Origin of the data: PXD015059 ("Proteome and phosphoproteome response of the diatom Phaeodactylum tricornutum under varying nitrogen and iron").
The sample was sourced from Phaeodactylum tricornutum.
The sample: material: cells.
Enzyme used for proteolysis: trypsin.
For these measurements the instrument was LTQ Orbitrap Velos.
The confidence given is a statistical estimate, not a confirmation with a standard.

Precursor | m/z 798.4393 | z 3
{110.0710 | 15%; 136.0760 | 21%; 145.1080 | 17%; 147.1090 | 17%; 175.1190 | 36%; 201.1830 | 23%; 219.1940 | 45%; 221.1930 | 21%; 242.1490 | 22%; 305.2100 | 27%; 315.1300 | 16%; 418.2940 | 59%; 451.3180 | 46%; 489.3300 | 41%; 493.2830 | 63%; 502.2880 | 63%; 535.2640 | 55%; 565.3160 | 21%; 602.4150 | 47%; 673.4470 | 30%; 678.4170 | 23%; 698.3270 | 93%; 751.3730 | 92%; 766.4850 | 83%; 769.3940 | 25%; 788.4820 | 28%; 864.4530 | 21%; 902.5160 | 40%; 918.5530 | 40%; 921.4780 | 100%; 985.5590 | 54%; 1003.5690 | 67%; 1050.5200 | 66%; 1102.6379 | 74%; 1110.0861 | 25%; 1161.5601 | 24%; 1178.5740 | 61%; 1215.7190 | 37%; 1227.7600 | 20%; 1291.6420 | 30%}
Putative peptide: (+304.21)-IAIADNTVIQEGLGQ(+0.98)YNIR - 0.95
PTMs: an iTRAQ 8-plex tag on the N-terminus and deamidation on Q15 | Monoisotopic mass: 2392.2905 Da | Precursor error: +2.3 ppm | Intensity explained: 60% | Bond coverage: 15 of 18 | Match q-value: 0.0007 | Protein's organism: Phaeodactylum tricornutum | Precursor neutral mass: 2392.296 Da
What each peak is:
| m/z | ion |
|---|---|
| 136.0760 | imm. Y |
| 175.1190 | y1 |
| 242.1490 | internal IQ |
| 305.2100 | cleaved tag |
| 315.1300 | internal QEG |
| 418.2940 | b1 |
| 489.3300 | b2 |
| 565.3160 | y4 |
| 602.4150 | b3 |
| 673.4470 | b4 |
| 751.3730 | y6 |
| 788.4820 | b5 |
| 864.4530 | y7 |
| 902.5160 | b6 |
| 921.4780 | y8 |
| 985.5590 | b7-18 |
| 1003.5690 | b7 |
| 1050.5200 | y9 |
| 1102.6379 | b8 |
| 1161.5601 | y10-17 |
| 1178.5740 | y10 |
| 1215.7190 | b9 |
| 1291.6420 | y11 |